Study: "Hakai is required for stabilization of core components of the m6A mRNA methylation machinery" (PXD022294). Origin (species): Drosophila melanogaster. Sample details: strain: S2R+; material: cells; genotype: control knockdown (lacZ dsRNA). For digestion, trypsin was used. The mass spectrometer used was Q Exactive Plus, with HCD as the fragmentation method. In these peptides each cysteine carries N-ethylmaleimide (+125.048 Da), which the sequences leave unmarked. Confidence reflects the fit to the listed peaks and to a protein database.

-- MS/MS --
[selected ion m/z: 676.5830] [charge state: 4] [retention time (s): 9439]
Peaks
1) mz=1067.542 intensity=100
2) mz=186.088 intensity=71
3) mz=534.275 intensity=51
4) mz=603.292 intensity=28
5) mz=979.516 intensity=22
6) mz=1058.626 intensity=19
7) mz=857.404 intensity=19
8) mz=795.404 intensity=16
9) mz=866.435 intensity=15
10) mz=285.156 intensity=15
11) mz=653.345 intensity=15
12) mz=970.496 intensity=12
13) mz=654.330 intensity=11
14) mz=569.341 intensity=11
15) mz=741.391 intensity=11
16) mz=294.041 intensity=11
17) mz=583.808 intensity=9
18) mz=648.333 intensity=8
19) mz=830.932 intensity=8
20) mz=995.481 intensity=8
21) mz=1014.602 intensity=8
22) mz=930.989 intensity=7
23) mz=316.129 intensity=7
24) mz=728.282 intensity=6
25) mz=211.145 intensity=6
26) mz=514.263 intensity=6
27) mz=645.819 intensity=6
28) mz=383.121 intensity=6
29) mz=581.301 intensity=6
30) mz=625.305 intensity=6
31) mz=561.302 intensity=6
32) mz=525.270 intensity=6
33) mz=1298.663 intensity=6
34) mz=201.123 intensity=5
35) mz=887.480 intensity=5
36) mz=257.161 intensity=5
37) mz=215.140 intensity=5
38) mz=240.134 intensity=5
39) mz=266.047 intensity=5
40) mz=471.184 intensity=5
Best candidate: QSDSAQEPSIAYKLEESVNLTEHK, probability 90%
Formula: C115H183N31O44; Calculated monoisotopic mass: 2702.3035 Da; Precursor mass error: -0.2 ppm; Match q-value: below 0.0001
Fragment matches: 979.516 [y17++] | 795.404 [y13++] | 653.345 [y17+++] | 741.391 [y6+] | 830.932 [y14++] | 930.989 [y16++] | 728.282 [b7-H2O+] | 514.263 [y4+] | 1298.663 [y11+] | 887.480 [y15++] | 471.184 [b5-H2O+]
Probably mixed in: ANVPLTEDFAFK [z=2] - 186.088 [b2+] | 285.156 [b3+] | 857.404 [y7+] | 970.496 [y8+] | 1067.542 [y9+]